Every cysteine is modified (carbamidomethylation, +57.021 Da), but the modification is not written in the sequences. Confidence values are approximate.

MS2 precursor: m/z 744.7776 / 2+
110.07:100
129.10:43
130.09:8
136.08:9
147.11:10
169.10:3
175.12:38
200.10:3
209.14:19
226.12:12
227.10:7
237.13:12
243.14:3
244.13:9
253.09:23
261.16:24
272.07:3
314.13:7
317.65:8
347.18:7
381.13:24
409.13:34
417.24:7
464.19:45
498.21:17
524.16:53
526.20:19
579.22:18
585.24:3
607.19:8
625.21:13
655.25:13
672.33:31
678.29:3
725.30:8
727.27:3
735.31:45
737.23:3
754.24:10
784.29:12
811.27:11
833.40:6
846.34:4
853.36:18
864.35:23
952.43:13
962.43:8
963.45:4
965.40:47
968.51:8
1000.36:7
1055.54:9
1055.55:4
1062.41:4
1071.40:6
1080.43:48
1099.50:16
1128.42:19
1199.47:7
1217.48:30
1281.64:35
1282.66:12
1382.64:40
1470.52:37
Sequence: CQ(-17.03)HDTEGVDCER, probability 0.90
Calculated mass: 1487.5405 Da
Share of listed intensity explained: 52%
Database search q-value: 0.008
Species: Nematostella vectensis
Measured neutral mass: 1487.541 Da
Annotation:
mz,ion
110.07,immonium H
175.12,y1
253.09,int. HD
272.07,b2
381.13,a3
409.13,b3
464.19,y3
524.16,b4
579.22,y4
607.19,b5-H2O
625.21,b5
678.29,y5
735.31,y6
754.24,b6
811.27,b7
846.34,y7-H2O
864.35,y7
965.40,y8
1062.41,y9-H2O
1080.43,y9
1199.47,y10-H2O
1217.48,y10

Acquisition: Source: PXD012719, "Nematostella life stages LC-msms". The origin of the sample is Nematostella vectensis. Digest: trypsin. The data come from Q Exactive. Processing: isotope clusters collapsed and converted to charge 1; other peaks left as measured.